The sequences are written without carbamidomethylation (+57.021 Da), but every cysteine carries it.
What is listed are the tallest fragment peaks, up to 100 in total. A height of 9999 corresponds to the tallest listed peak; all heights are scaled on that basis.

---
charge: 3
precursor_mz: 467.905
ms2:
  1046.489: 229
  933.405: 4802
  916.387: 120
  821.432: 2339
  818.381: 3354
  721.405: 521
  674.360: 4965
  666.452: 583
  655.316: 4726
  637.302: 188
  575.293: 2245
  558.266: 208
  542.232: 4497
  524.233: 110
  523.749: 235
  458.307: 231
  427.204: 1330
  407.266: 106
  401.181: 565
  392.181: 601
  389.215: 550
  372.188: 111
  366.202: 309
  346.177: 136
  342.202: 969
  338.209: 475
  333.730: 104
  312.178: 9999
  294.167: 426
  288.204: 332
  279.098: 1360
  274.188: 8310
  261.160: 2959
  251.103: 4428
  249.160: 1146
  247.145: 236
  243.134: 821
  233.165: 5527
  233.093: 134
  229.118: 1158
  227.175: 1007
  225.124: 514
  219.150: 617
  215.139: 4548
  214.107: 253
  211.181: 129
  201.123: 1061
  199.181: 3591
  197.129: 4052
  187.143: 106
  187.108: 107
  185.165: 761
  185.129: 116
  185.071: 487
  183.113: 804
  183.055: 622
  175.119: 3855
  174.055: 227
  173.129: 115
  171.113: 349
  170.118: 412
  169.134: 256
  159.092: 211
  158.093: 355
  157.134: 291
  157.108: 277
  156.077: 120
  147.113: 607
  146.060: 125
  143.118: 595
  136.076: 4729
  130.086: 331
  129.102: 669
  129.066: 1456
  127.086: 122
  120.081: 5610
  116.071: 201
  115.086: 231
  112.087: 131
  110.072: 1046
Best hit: EILLDYIDN(deam)HR
Assignment confidence: 0.99
Mods: deamidation on N9
Calculated monoisotopic mass: 1400.6936 Da
Matched intensity: 55%
Backbone bonds with an ion: 9 of 10
Observed mass: 1400.693 Da
Order not shown by the fragments: E1-I2
Marked peaks: 110.07 [H immonium], 112.09 [R-NH3 immonium], 136.08 [Y immonium], 157.11 [y1-H2O+], 158.09 [y1-NH3+], 175.12 [y1+], 199.18 [IL-CO internal], 201.12 [LD-CO internal], 214.11 [y3++], 215.14 [a2+], 225.12 [b2-H2O+], 227.18 [IL internal], 229.12 [LD internal], 243.13 [b2+], 251.10 [DY-CO internal], 279.10 [DY internal], 294.17 [y2-H2O+], 312.18 [y2+], 338.21 [b3-H2O+], 342.20 [LLD internal], 392.18 [LDY internal], 401.18 [y6-NH3++], 427.20 [y3+], 523.75 [y8++], 542.23 [y4+], 637.30 [y5-H2O+], 655.32 [y5+], 818.38 [y6+], 916.39 [y7-NH3+], 933.41 [y7+], 1046.49 [y8+]

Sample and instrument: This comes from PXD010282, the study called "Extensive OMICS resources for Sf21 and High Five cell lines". Species listed for the study: Spodoptera frugiperda and Trichoplusia ni. Sample details: strain: Sf21; material: cells; extract: tryptic peptides, high pH reversed-phase prefractionated; method: MaxQuant Andromeda peak list, HCD FTMS. Enzymatic digestion was performed using trypsin. Note that fragments of known charge are reported as if singly charged.